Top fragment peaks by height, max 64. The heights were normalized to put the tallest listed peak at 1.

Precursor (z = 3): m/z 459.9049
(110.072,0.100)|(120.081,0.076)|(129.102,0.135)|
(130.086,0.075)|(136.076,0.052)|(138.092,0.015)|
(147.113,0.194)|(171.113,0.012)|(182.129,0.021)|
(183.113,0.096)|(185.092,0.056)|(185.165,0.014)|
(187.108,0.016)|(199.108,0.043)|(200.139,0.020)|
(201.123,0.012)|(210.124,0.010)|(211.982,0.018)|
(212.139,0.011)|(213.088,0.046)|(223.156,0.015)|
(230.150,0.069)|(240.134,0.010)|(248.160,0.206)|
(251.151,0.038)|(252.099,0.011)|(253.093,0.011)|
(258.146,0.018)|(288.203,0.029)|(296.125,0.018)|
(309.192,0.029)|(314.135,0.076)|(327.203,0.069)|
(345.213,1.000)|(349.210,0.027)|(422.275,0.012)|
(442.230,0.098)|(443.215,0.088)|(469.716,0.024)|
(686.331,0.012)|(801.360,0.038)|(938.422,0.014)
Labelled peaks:
147.113,y1+
248.160,y2+
349.210,y3+
686.331,y6+
801.360,y7+
938.422,y8+
469.716,y8++
327.203,b3+
129.102,y1-H2O+
130.086,y1-NH3+
230.150,y2-H2O+
210.124,b2-H2O+
309.192,b3-H2O+
422.275,b4-H2O+
200.139,a2+
110.072,imm H
136.076,imm Y
Leading candidate: QVVLHDSSYTTK
Estimated probability: 0.99
PTMs: none
Formula: C60H96N16O21
Calculated mass: 1376.6936 Da
Precursor error: -0.5 ppm
Backbone bonds with an ion: 7 of 11
Source protein: Flagellar assembly factor FliW (fliW, P96503)
Position in protein: 124-135
Taxon: Bacillus subtilis
Observed mass: 1376.693 Da
Stretches of unproven order: Q1-V3, S7-Y9

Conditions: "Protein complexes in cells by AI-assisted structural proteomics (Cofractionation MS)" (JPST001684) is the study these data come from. The material is from Bacillus subtilis subsp. subtilis str. 168. The sample: strain: 168. Digestion enzyme: trypsin. Measurements were performed with Q Exactive as the instrument.